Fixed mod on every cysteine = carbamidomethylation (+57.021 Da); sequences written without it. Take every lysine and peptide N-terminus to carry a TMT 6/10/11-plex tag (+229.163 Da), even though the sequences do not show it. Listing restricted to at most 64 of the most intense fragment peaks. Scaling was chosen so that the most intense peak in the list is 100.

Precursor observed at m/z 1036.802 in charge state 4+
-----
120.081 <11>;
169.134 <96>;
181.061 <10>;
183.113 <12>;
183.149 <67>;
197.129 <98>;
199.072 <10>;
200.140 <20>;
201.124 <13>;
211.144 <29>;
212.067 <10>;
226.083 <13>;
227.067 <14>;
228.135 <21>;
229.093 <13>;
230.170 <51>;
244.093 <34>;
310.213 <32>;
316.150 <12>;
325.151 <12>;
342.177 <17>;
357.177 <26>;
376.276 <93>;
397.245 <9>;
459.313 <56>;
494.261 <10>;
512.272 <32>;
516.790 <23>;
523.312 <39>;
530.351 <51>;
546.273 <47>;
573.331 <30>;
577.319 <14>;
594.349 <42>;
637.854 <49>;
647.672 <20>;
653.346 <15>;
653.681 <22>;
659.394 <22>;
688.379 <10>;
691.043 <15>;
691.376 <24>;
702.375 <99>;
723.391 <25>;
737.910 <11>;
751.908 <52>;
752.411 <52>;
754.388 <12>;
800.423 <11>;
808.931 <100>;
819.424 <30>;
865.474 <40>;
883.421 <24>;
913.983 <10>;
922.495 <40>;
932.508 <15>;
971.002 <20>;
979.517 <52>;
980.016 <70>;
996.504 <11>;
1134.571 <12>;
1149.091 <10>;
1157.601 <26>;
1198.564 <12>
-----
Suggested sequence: SNDKELEEVNLNNIQDIPIPVLSDLCEAM(ox)K
Confidence: 0.99
Mods: oxidation on M29
Monoisotopic mass: 4143.1688 Da
Matched intensity: 90%
Bond coverage: 19 of 29
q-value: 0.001
Species: Mus musculus
Fragment annotation:
-----
120.081 <11> [?];
169.134 <96> [internal-PV-CO];
181.061 <10> [?];
183.113 <12> [internal-LS-H2O];
183.149 <67> [internal-IP-CO];
197.129 <98> [internal-PV];
199.072 <10> [?];
200.140 <20> [internal-NL-CO];
201.124 <13> [internal-LS];
211.144 <29> [internal-IP];
212.067 <10> [?];
226.083 <13> [?];
227.067 <14> [?];
228.135 <21> [internal-NL];
229.093 <13> [internal-NN];
230.170 <51> [cleaved tag];
244.093 <34> [internal-QD];
310.213 <32> [internal-IPV];
316.150 <12> [internal-LSD];
325.151 <12> [?];
342.177 <17> [internal-NLN];
357.177 <26> [internal-IQD];
376.276 <93> [y(1)];
397.245 <9> [internal-PVLS];
459.313 <56> [y(2)-CH4SO];
494.261 <10> [?];
512.272 <32> [internal-PVLSD];
516.790 <23> [b(5)(2+)];
523.312 <39> [y(2)];
530.351 <51> [y(3)-CH4SO];
546.273 <47> [b(3)];
573.331 <30> [b(6)(2+)];
577.319 <14> [y(3)-NH3];
594.349 <42> [y(3)];
637.854 <49> [b(7)(2+)];
647.672 <20> [?];
653.346 <15> [?];
653.681 <22> [?];
659.394 <22> [y(4)-CH4SO];
688.379 <10> [?];
691.043 <15> [?];
691.376 <24> [?];
702.375 <99> [b(8)(2+)];
723.391 <25> [y(4)];
737.910 <11> [?];
751.908 <52> [b(9)(2+)];
752.411 <52> [b(9)(2+)+i];
754.388 <12> [y(11)(2+)];
800.423 <11> [b(10)-NH3(2+)];
808.931 <100> [b(10)(2+)];
819.424 <30> [y(5)-CH4SO];
865.474 <40> [b(11)(2+)];
883.421 <24> [y(5)];
913.983 <10> [b(12)-NH3(2+)];
922.495 <40> [b(12)(2+)];
932.508 <15> [y(6)-CH4SO];
971.002 <20> [b(13)-NH3(2+)];
979.517 <52> [b(13)(2+)];
980.016 <70> [b(13)(2+)+i];
996.504 <11> [y(6)];
1134.571 <12> [y(8)-CH4SO];
1149.091 <10> [b(16)-NH3(2+)];
1157.601 <26> [b(16)(2+)];
1198.564 <12> [y(8)]
-----

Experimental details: Organism(s): Mus musculus. Conditions of this sample: strain: C57BL/6 background; material: tibialis anterior muscle; health: mixed: healthy and Duchenne muscular dystrophy models; multiplexed genotypes: wild type, mdx, mdx52 (3 mice each); fraction: IEF fraction 15. Protease used: trypsin. Instrument: Q Exactive, HCD.